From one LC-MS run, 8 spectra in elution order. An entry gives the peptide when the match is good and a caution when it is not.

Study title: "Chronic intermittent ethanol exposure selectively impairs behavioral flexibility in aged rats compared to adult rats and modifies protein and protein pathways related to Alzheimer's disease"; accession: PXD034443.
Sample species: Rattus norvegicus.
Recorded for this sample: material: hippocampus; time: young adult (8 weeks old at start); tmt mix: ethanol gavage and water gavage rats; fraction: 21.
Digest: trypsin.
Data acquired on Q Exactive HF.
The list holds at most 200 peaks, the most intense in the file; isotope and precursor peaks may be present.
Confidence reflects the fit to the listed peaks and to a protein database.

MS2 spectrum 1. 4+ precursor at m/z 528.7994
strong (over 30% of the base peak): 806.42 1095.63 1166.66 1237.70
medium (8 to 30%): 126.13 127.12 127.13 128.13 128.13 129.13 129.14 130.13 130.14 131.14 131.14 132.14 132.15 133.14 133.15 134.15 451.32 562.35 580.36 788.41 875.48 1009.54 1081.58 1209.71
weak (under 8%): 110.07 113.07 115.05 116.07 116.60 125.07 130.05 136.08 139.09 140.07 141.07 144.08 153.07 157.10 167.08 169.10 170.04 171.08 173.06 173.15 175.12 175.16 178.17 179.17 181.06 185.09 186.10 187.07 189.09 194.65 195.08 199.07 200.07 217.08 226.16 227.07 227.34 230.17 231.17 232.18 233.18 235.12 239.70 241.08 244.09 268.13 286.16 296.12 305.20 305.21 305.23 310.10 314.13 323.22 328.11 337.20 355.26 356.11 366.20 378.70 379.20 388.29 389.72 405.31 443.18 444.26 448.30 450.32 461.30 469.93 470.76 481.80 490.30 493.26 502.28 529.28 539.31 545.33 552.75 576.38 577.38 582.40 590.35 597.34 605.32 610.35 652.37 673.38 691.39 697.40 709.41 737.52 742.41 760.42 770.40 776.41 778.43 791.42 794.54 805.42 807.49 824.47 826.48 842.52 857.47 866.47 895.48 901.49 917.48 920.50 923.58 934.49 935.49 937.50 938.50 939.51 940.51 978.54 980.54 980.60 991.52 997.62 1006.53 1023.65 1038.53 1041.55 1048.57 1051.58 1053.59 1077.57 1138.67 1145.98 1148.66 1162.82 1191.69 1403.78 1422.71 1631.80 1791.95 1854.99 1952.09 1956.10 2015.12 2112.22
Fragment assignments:
451.32 y1 +K[+304.2071]
226.16 y1(2+)
580.36 y2 +E
709.41 y3 +E
778.43 y4 +S[-18.0106]
389.72 y4(2+)
875.48 y5 +P
737.52 b1 +[+304.2071]-K[+304.2071]
794.54 b2 +G
923.58 b3 +E
980.60 b4 +G
1095.63 b5 +D
1166.66 b6 +A
1237.70 b7 +A
1403.78 b9 +PS[-18.0106]
562.35 y2-18
691.39 y3-18
760.42 y4-18
857.47 y5-18
481.80 b4-18(2+)
539.31 b5-18(2+)
1148.66 b6-18
610.35 b7-18(2+)
1138.67 a6
1209.71 a7
139.09 int. PS[-18.0106]-28
167.08 int. PS[-18.0106]
169.10 int. AP
171.08 int. S[-18.0106]E-28
173.06 int. GD
181.06 int. S[-18.0106]E-18
187.07 int. GE
199.07 int. S[-18.0106]E
244.09 int. GEG
296.12 int. PS[-18.0106]E
310.10 int. S[-18.0106]EE-18
328.11 int. S[-18.0106]EE
305.21 intact tag
126.13 tag reporter
127.12 tag reporter
127.13 tag reporter
128.13 tag reporter
128.13 tag reporter
129.13 tag reporter
129.14 tag reporter
130.13 tag reporter
130.14 tag reporter
131.14 tag reporter
131.14 tag reporter
132.14 tag reporter
132.15 tag reporter
133.14 tag reporter
133.15 tag reporter
134.15 tag reporter
200.07 int. S[-18.0106]E iso1
Top candidate: [+304.2071]-K[+304.2071]GEGDAAPS[-18.0106]EEK[+304.2071]
Confidence: 60%
Alternatives: [+304.2071]-K[+304.2071]GEGDAAPSE[-18.0106]EK[+304.2071], probability 30%
These differ only in where the modification sits.

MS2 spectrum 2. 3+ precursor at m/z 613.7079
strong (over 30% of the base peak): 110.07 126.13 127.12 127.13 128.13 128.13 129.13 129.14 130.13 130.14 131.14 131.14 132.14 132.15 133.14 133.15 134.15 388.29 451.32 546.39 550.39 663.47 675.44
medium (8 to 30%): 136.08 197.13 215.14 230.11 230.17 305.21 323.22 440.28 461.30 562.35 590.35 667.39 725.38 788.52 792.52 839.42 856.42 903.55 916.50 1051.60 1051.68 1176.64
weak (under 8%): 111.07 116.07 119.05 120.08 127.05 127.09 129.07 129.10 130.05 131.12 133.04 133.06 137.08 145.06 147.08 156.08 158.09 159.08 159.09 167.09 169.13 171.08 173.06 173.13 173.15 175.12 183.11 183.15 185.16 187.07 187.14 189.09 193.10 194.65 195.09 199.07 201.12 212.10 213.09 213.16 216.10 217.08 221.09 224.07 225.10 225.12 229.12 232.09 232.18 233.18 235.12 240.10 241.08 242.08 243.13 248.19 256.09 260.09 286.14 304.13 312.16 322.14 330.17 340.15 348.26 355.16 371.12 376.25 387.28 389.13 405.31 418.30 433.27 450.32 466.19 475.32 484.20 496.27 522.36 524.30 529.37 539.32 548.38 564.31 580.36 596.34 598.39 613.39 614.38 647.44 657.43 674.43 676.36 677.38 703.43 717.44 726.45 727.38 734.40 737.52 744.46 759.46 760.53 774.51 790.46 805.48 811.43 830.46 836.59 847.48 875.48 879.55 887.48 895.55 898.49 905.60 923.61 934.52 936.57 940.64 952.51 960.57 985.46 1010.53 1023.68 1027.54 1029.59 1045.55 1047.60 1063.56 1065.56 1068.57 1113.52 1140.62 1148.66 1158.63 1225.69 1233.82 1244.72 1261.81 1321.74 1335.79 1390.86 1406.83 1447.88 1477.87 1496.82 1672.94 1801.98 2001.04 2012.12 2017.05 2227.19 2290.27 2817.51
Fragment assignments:
451.32 y1 +K[+304.2071]
550.39 y2 +V
663.47 y3 +I
792.52 y4 +E
879.55 y5 +S
936.57 y6 +G
1051.60 y7 +D
546.39 b2 +LK[+304.2071]
675.44 b3 +E
788.52 b4 +I
903.55 b5 +D
960.57 b6 +G
1047.60 b7 +S
524.30 b7(2+)
1176.64 b8 +E
774.51 y4-18
529.37 b2-17
657.43 b3-18
1029.59 b7-18
1158.63 b8-18
647.44 a3
760.53 a4
127.05 int. GS-18
145.06 int. GS
173.06 int. DG
185.16 int. IV-28
189.09 int. SE-28
199.07 int. SE-18
201.12 int. ID-28
213.16 int. IV
215.14 int. EI-28
217.08 int. SE
225.12 int. EI-18
229.12 int. ID
242.08 int. DGS-18
243.13 int. EI
260.09 int. DGS
286.14 int. IDG
312.16 int. SEI-18
330.17 int. SEI
389.13 int. DGSE
562.35 int. K[+304.2071]E
790.46 int. K[+304.2071]EID
305.21 intact tag
126.13 tag reporter
127.12 tag reporter
127.13 tag reporter
128.13 tag reporter
128.13 tag reporter
129.13 tag reporter
129.14 tag reporter
130.13 tag reporter
130.14 tag reporter
131.14 tag reporter
131.14 tag reporter
132.14 tag reporter
132.15 tag reporter
133.14 tag reporter
133.15 tag reporter
134.15 tag reporter
Top candidate: LK[+304.2071]EIDGSEIVK[+304.2071]
Confidence: 99%

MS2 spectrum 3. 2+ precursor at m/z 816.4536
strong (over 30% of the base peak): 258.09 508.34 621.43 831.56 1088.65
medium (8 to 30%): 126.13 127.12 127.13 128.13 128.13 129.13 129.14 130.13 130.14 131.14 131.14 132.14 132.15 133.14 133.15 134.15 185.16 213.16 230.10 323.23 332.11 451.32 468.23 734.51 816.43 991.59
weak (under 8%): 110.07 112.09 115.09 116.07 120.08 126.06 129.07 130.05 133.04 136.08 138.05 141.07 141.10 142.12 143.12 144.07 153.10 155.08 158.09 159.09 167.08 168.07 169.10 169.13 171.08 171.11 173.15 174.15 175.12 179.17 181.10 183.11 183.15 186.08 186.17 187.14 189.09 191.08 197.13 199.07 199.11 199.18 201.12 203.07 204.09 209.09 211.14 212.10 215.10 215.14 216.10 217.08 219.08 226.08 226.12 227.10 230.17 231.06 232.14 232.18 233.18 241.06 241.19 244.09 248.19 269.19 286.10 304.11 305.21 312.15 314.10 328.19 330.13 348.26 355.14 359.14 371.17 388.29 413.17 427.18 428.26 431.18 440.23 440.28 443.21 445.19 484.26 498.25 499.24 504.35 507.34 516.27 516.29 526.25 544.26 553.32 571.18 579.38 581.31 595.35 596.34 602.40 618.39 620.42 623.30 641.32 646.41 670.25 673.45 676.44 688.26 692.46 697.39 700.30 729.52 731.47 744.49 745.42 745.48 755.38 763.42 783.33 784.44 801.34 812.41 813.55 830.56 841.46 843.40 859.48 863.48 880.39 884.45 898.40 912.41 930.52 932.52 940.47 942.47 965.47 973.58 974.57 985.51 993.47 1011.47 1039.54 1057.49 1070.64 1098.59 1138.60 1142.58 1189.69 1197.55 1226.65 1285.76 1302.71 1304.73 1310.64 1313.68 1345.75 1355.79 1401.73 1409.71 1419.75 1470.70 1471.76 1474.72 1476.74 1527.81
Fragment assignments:
451.32 y1 +K[+304.2071]
508.34 y2 +G
621.43 y3 +L
734.51 y4 +L
831.56 y5 +P
991.59 y6 +C[+57.0215]
1088.65 y7 +P
1189.69 y8 +T
595.35 y8(2+)
1304.73 y9 +D
1419.75 y10 +D
213.16 b2 +IV
328.19 b3 +D
443.21 b4 +D
544.26 b5 +T
641.32 b6 +P
801.34 b7 +C[+57.0215]
898.40 b8 +P
1011.47 b9 +L
974.57 y6-17
1401.73 y10-18
526.25 b5-18
623.30 b6-18
783.33 b7-18
880.39 b8-18
993.47 b9-18
185.16 a2
516.27 a5
143.12 int. LG-28
171.11 int. LG
181.10 int. TP-18
183.15 int. PL-28
189.09 int. DT-28
199.07 int. DT-18
199.11 int. TP
203.07 int. DD-28
211.14 int. PL
215.10 int. VD
217.08 int. DT
230.10 int. PC[+57.0215]-28
231.06 int. DD
258.09 int. PC[+57.0215]
314.10 int. DDT-18
330.13 int. VDD
332.11 int. DDT
355.14 int. PC[+57.0215]P
359.14 int. TPC[+57.0215]
371.17 int. C[+57.0215]PL
431.18 int. VDDT
468.23 int. PC[+57.0215]PL
484.26 int. C[+57.0215]PLL
581.31 int. PC[+57.0215]PLL
133.04 immonium C(cam)
305.21 intact tag
126.13 tag reporter
127.12 tag reporter
127.13 tag reporter
128.13 tag reporter
128.13 tag reporter
129.13 tag reporter
129.14 tag reporter
130.13 tag reporter
130.14 tag reporter
131.14 tag reporter
131.14 tag reporter
132.14 tag reporter
132.15 tag reporter
133.14 tag reporter
133.15 tag reporter
134.15 tag reporter
186.17 a2 iso1
Top candidate: IVDDTPC[+57.0215]PLLGK[+304.2071]
Confidence: 99%

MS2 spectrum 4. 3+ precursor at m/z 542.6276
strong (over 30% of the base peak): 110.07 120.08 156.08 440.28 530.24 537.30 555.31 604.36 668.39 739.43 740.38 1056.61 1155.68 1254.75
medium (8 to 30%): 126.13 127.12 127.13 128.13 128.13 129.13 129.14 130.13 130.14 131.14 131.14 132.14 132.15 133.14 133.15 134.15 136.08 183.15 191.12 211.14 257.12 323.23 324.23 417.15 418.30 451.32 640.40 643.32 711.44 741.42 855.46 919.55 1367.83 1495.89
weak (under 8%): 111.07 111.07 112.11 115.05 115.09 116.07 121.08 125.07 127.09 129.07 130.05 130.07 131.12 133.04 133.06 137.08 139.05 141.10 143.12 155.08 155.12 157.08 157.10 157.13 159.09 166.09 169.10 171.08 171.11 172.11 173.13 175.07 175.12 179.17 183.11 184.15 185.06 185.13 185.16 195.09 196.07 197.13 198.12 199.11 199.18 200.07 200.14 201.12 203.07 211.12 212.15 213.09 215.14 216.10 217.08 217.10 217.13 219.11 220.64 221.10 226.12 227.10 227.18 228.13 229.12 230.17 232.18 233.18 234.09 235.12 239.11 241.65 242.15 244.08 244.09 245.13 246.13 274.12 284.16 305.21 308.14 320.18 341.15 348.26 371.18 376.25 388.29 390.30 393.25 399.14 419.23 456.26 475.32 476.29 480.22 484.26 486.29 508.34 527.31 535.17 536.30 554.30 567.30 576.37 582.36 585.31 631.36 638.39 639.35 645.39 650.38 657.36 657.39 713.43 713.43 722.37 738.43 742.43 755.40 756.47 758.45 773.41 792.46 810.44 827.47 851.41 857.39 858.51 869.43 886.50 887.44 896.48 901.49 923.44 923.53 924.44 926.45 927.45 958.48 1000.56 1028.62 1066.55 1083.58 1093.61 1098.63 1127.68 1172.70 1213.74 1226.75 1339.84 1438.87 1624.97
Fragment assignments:
156.08 y1 +H
257.12 y2 +T
417.15 y3 +C[+57.0215]
530.24 y4 +L
643.32 y5 +L
740.38 y6 +P
887.44 y7 +F
958.48 y8 +A
555.31 b2 +[+304.2071]-YS
668.39 b3 +I
739.43 b4 +A
886.50 b5 +F
239.11 y2-18
399.14 y3-18
722.37 y6-18
869.43 y7-18
537.30 b2-18
650.38 b3-18
440.28 a1
527.31 a2
640.40 a3
711.44 a4
858.51 a5
157.13 int. IA-28
173.13 int. SI-28
183.11 int. SI-18
183.15 int. PL-28
185.13 int. IA
191.12 int. AF-28
199.18 int. LL-28
201.12 int. SI
211.14 int. PL
217.13 int. FP-28
219.11 int. AF
227.18 int. LL
245.13 int. FP
246.13 int. LC[+57.0215]-28
274.12 int. LC[+57.0215]
324.23 int. PLL
484.26 int. PLLC[+57.0215]
585.31 int. PLLC[+57.0215]T
110.07 immonium H
120.08 immonium F
133.04 immonium C(cam)
136.08 immonium Y
305.21 intact tag
126.13 tag reporter
127.12 tag reporter
127.13 tag reporter
128.13 tag reporter
128.13 tag reporter
129.13 tag reporter
129.14 tag reporter
130.13 tag reporter
130.14 tag reporter
131.14 tag reporter
131.14 tag reporter
132.14 tag reporter
132.15 tag reporter
133.14 tag reporter
133.15 tag reporter
134.15 tag reporter
111.07 immonium H iso1
121.08 immonium F iso1
137.08 immonium Y iso1
157.08 y1 iso1
184.15 int. PL-28 iso1
212.15 int. PL iso1
Top candidate: [+304.2071]-YSIAFPLLC[+57.0215]TH
Confidence: 99%

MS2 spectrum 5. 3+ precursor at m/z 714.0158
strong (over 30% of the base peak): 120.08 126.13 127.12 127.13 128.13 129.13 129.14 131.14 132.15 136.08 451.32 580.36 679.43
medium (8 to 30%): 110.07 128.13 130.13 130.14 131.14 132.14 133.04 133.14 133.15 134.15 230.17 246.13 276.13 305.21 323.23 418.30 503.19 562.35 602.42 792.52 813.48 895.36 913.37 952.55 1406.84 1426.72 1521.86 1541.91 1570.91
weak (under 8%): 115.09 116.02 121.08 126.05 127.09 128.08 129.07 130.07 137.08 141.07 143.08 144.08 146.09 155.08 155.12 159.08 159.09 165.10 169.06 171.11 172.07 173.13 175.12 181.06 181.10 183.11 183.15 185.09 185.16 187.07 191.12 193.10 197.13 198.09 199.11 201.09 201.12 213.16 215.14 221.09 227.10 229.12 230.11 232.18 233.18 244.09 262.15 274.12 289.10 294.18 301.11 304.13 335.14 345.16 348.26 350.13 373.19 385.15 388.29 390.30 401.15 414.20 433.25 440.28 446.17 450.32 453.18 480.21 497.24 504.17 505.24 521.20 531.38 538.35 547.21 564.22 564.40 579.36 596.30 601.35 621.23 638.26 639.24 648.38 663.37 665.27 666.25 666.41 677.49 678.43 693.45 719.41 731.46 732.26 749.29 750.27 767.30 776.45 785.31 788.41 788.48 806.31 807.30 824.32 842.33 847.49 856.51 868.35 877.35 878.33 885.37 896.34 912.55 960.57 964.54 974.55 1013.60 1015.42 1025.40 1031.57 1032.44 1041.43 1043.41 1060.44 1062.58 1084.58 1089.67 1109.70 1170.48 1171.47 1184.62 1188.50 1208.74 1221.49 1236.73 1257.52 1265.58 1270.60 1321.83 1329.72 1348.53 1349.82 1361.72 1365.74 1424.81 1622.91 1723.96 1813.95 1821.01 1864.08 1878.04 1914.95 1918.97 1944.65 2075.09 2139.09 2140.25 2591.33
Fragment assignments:
451.32 y1 +K[+304.2071]
580.36 y2 +E
679.43 y3 +V
792.52 y4 +L
952.55 y5 +C[+57.0215]
187.07 b2 +EG
350.13 b3 +Y
521.20 b5 +NG
785.31 b7 +YT
842.33 b8 +G
913.37 b9 +A
1060.44 b10 +F
1188.50 b11 +Q
1348.53 b12 +C[+57.0215]
562.35 y2-18
169.06 b2-18
446.17 b4-18
503.19 b5-18
504.17 b5-17
666.25 b6-18
767.30 b7-18
824.32 b8-18
895.36 b9-18
896.34 b9-17
1043.41 b10-17
1170.48 b11-18
1171.47 b11-17
159.08 a2
885.37 a9
1032.44 a10
129.07 int. GA
144.08 int. NG-28
172.07 int. NG
185.16 int. LV-28
193.10 int. GY-28
201.12 int. VE-28
213.16 int. LV
221.09 int. GY
229.12 int. VE
230.11 int. TGA
246.13 int. C[+57.0215]L-28
274.12 int. C[+57.0215]L
276.13 int. FQ
289.10 int. QC[+57.0215]
335.14 int. GYN
373.19 int. C[+57.0215]LV
120.08 immonium F
133.04 immonium C(cam)
136.08 immonium Y
305.21 intact tag
126.13 tag reporter
127.12 tag reporter
127.13 tag reporter
128.13 tag reporter
128.13 tag reporter
129.13 tag reporter
129.14 tag reporter
130.13 tag reporter
130.14 tag reporter
131.14 tag reporter
131.14 tag reporter
132.14 tag reporter
132.15 tag reporter
133.14 tag reporter
133.15 tag reporter
134.15 tag reporter
121.08 immonium F iso1
137.08 immonium Y iso1
Top candidate: EGYNGYTGAFQC[+57.0215]LVEK[+304.2071]
Confidence: 99%

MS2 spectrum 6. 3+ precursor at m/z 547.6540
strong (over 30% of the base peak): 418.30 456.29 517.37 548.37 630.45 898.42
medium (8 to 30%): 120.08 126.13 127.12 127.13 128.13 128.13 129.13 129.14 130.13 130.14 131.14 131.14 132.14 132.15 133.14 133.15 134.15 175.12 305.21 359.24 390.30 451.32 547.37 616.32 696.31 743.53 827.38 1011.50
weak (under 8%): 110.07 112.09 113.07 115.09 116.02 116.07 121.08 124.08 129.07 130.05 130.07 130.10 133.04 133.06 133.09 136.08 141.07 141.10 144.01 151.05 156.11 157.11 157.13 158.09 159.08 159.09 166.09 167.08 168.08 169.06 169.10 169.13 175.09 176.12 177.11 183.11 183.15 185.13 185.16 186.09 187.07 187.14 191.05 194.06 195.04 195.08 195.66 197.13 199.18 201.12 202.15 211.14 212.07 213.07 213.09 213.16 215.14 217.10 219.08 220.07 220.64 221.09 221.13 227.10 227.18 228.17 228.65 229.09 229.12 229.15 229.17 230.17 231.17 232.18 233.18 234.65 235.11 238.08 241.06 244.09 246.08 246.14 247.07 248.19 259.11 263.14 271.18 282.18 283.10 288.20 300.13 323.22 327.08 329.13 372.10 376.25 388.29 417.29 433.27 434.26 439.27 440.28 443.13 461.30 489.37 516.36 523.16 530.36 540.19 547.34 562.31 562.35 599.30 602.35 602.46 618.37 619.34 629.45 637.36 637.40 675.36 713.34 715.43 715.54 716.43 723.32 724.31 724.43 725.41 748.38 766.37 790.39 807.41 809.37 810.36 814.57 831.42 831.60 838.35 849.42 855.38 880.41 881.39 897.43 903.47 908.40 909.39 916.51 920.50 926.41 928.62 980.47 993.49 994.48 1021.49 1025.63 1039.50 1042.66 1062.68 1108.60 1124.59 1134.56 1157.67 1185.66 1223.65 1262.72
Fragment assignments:
175.12 y1 +R
288.20 y2 +L
359.24 y3 +A
456.29 y4 +P
228.65 y4(2+)
616.32 y5 +C[+57.0215]
713.34 y6 +N[-17.0265]
827.38 y7 +N
898.42 y8 +A
1011.50 y9 +L
1124.59 y10 +I
1223.65 y11 +V
418.30 b1 +[+304.2071]-L
517.37 b2 +V
630.45 b3 +I
743.53 b4 +L
814.57 b5 +A
928.62 b6 +N
1025.63 b7 +N[-17.0265]
1185.66 b8 +C[+57.0215]
157.11 y1-18
158.09 y1-17
271.18 y2-17
439.27 y4-17
599.30 y5-17
696.31 y6-17
810.36 y7-17
881.39 y8-17
994.48 y9-17
390.30 a1
489.37 a2
602.46 a3
715.54 a4
1157.67 a8
141.10 int. PA-28
157.13 int. LA-28
169.10 int. PA
185.13 int. LA
185.16 int. VI-28
186.09 int. AN
199.18 int. IL-28
212.07 int. NN[-17.0265]
213.16 int. VI
227.18 int. IL
282.18 int. PAL
283.10 int. ANN[-17.0265]
329.13 int. C[+57.0215]PA
372.10 int. NN[-17.0265]C[+57.0215]
443.13 int. ANN[-17.0265]C[+57.0215]
112.09 immonium R-17
133.04 immonium C(cam)
305.21 intact tag
126.13 tag reporter
127.12 tag reporter
127.13 tag reporter
128.13 tag reporter
128.13 tag reporter
129.13 tag reporter
129.14 tag reporter
130.13 tag reporter
130.14 tag reporter
131.14 tag reporter
131.14 tag reporter
132.14 tag reporter
132.15 tag reporter
133.14 tag reporter
133.15 tag reporter
134.15 tag reporter
176.12 y1 iso1
229.15 y4(2+) iso1
Top candidate: [+304.2071]-LVILANN[-17.0265]C[+57.0215]PALR
Confidence: 75%
Alternatives: none of these, probability 25%

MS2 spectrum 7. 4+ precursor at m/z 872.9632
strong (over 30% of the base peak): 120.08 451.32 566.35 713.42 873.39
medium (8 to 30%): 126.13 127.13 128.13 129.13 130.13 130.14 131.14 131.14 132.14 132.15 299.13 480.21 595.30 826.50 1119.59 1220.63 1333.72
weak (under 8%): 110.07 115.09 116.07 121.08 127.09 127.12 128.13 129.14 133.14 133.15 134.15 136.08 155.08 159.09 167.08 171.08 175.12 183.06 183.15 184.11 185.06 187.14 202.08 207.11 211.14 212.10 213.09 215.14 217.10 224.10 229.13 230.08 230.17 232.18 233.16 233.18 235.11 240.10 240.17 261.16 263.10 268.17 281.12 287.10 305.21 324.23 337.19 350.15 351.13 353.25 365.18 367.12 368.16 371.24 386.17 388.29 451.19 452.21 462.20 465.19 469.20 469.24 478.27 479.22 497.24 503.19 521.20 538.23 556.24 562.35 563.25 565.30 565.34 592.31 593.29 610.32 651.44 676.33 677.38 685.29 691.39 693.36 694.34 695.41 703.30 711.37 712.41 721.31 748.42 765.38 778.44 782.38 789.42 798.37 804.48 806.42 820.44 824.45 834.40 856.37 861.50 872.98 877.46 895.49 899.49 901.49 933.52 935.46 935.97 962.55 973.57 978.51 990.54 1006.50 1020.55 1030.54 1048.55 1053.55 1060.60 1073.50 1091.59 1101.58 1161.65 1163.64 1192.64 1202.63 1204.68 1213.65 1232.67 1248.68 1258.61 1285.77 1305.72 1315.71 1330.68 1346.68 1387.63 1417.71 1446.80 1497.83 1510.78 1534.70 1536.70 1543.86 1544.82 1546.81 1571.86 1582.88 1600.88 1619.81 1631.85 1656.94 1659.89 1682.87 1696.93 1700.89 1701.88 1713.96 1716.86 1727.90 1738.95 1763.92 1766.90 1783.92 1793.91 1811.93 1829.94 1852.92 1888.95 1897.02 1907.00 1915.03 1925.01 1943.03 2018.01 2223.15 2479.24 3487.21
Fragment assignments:
451.32 y1 +K[+304.2071]
566.35 y2 +D
713.42 y3 +F
826.50 y4 +L
973.57 y5 +F
1060.60 y6 +S
1161.65 y7 +T
1248.68 y8 +S
1546.81 y11 +PNS
1659.89 y12 +L
230.08 b2 +DN
287.10 b3 +G
497.24 b5 +PL
610.32 b6 +I
711.37 b7 +T
824.45 b8 +L
895.49 b9 +A
1571.86 b12 +DEK[+304.2071]
1700.89 b13 +E
1829.94 b14 +E
1943.03 b15 +L
1020.55 b16(2+) +P
695.41 y3-18
1544.82 y22-17(2+)
367.12 b4-17
479.22 b5-18
480.21 b5-17
592.31 b6-18
593.29 b6-17
693.36 b7-18
694.34 b7-17
1811.93 b14-18
1925.01 b15-18
2223.15 b18-18
202.08 a2
469.24 a5
1543.86 a12
1915.03 a15
127.09 int. GP-28
155.08 int. GP
183.15 int. PL-28
184.11 int. PN-28
187.14 int. IT-28
207.11 int. SF-28
211.14 int. PL
212.10 int. PN
215.14 int. IT
217.10 int. SF-18
233.16 int. FL-28
235.11 int. SF
261.16 int. FL
268.17 int. GPL
281.12 int. PNS-18
299.13 int. PNS
324.23 int. PLI
386.17 int. PNSS
562.35 int. EK[+304.2071]
677.38 int. DEK[+304.2071]
691.39 int. EK[+304.2071]E
748.42 int. ADEK[+304.2071]
804.48 int. K[+304.2071]EEL
806.42 int. DEK[+304.2071]E
820.44 int. EK[+304.2071]EE
120.08 immonium F
305.21 intact tag
126.13 tag reporter
127.12 tag reporter
127.13 tag reporter
128.13 tag reporter
128.13 tag reporter
129.13 tag reporter
129.14 tag reporter
130.13 tag reporter
130.14 tag reporter
131.14 tag reporter
131.14 tag reporter
132.14 tag reporter
132.15 tag reporter
133.14 tag reporter
133.15 tag reporter
134.15 tag reporter
121.08 immonium F iso1
1701.88 b13 iso1
Top candidate: DNGPLITLADEK[+304.2071]EELPNSSTSFLFDK[+304.2071]
Confidence: 99%

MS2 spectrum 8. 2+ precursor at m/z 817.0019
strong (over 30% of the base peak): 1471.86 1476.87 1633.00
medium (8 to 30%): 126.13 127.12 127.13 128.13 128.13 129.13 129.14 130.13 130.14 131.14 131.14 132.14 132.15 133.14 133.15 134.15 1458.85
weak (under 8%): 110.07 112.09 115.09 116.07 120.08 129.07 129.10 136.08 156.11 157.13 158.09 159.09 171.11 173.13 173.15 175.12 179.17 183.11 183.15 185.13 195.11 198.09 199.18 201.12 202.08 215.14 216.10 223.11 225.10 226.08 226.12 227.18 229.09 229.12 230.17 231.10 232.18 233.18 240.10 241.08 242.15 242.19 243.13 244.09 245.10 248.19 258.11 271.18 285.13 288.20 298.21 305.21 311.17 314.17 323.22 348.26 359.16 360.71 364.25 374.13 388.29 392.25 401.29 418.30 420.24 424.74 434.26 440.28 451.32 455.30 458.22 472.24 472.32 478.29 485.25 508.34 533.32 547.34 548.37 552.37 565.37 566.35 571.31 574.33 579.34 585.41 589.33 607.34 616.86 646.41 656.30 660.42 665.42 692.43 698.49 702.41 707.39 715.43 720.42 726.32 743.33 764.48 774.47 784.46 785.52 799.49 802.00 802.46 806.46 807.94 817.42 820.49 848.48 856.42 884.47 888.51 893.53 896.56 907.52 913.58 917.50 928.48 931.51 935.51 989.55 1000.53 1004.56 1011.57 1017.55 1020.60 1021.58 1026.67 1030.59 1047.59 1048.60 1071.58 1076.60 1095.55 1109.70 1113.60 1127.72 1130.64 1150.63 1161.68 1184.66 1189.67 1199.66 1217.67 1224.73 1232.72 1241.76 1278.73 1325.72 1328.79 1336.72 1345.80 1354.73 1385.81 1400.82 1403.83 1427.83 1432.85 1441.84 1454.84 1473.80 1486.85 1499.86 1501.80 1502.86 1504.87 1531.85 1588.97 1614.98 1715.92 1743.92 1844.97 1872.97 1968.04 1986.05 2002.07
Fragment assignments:
175.12 y1 +R
288.20 y2 +I
401.29 y3 +I
472.32 y4 +A
585.41 y5 +I
698.49 y6 +I
785.52 y7 +S
913.58 y8 +Q
1026.67 y9 +I
1127.72 y10 +T
1241.76 y11 +N
392.25 b1 +[+304.2071]-S
607.34 b3 +NT
720.42 b4 +I
848.48 b5 +Q
935.51 b6 +S
1161.68 b8 +II
1232.72 b9 +A
1345.80 b10 +I
158.09 y1-17
271.18 y2-17
455.30 y4-17
896.56 y8-17
1109.70 y10-18
1224.73 y11-17
589.33 b3-18
702.41 b4-18
917.50 b6-18
1030.59 b7-18
364.25 a1
478.29 a2
579.34 a3
692.43 a4
820.49 a5
907.52 a6
1633.00 precursor
112.09 immonium R-17
305.21 intact tag
126.13 tag reporter
127.12 tag reporter
127.13 tag reporter
128.13 tag reporter
128.13 tag reporter
129.13 tag reporter
129.14 tag reporter
130.13 tag reporter
130.14 tag reporter
131.14 tag reporter
131.14 tag reporter
132.14 tag reporter
132.15 tag reporter
133.14 tag reporter
133.15 tag reporter
134.15 tag reporter
Top candidate: [+304.2071]-SNTIQSIIAIIR
Confidence: 99%